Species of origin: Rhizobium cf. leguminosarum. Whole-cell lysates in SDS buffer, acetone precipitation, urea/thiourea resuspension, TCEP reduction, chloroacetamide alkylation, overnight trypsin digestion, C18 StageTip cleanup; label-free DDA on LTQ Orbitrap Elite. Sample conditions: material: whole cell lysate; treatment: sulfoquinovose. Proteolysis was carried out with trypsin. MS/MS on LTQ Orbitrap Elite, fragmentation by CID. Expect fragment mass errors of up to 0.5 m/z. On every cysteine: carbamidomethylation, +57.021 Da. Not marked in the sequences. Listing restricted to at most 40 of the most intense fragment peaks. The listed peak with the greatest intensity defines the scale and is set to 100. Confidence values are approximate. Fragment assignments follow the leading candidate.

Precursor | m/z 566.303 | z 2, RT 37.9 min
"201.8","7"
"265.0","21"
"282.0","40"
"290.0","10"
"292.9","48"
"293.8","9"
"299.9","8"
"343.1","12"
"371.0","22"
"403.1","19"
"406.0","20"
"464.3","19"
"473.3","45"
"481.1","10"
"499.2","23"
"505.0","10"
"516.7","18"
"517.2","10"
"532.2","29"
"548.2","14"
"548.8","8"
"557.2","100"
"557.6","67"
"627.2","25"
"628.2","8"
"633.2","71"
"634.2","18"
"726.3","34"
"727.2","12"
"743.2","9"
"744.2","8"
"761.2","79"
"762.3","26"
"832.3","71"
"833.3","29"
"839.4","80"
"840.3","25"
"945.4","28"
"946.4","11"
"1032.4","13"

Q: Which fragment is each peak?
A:
282.0 → b3-H2O
290.0 → y2
299.9 → b3
343.1 → a4
371.0 → b4
403.1 → y3
464.3 → y8-H2O++
473.3 → y8++
481.1 → b5-H2O
499.2 → b5
516.7 → y9++
532.2 → y4
557.2 → precursor-H2O++
633.2 → y5
634.2 → y5 isotope
743.2 → y6-H2O
761.2 → y6
762.3 → y6 isotope
832.3 → y7
833.3 → y7 isotope
945.4 → y8
946.4 → y8 isotope
1032.4 → y9

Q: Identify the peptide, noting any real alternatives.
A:
  VSLAQTELDR [0.99]

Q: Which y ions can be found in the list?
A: y2, y3, y4, y5, y6, y7, y8 and y9.

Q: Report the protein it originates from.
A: Efflux transporter periplasmic adaptor subunit (A4A59_02770, A0A154IGW7, Rhizobium leguminosarum), residues 129 to 138 (not unique: other genes encoding it, 18).

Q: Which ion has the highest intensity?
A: It is precursor-H2O++ at m/z 557.2: the whole peptide after loss of water.

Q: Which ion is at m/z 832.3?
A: The signal at m/z 832.3 is annotated y7: the last 7 residues (AQTELDR), charge 1+.